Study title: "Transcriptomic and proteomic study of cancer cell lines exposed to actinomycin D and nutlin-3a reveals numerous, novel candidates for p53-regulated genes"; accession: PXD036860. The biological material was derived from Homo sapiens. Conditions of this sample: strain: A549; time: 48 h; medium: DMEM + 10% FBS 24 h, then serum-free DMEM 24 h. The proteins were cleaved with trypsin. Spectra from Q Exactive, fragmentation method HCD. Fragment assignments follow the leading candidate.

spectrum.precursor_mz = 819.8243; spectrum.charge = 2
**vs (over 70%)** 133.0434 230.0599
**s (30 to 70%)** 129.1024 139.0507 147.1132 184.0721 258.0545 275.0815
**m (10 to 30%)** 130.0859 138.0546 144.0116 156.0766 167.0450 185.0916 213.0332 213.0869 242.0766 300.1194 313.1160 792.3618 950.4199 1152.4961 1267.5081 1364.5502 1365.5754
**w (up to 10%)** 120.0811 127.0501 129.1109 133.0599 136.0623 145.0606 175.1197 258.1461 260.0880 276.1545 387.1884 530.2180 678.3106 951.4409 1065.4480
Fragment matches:
147.1132,y1
276.1545,y2
678.3106,y5
792.3618,y6
950.4199,y8
1065.4480,y9
1152.4961,y10
1267.5081,y11
1364.5502,y12
275.0815,b2
129.1024,y1-H2O
130.0859,y1-NH3
258.1461,y2-H2O
387.1884,y3-H2O
258.0545,b2-NH3
133.0434,a1
185.0916,internal PD-CO
213.0869,internal PD
300.1194,internal PDS
Assignment: C[Carbamidomethyl]NPDSN[Deamidated]SANC[Carbamidomethyl]LEEK (0.98)
Modified residues: carbamidomethylation on C1, deamidation on N6 and carbamidomethylation on C10
Error: +2.6 ppm
Intensity explained: 54%
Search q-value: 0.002
Neutral mass: 1637.634 Da
Residues the ladder does not order: C1-N2, S7-A8, C10-E12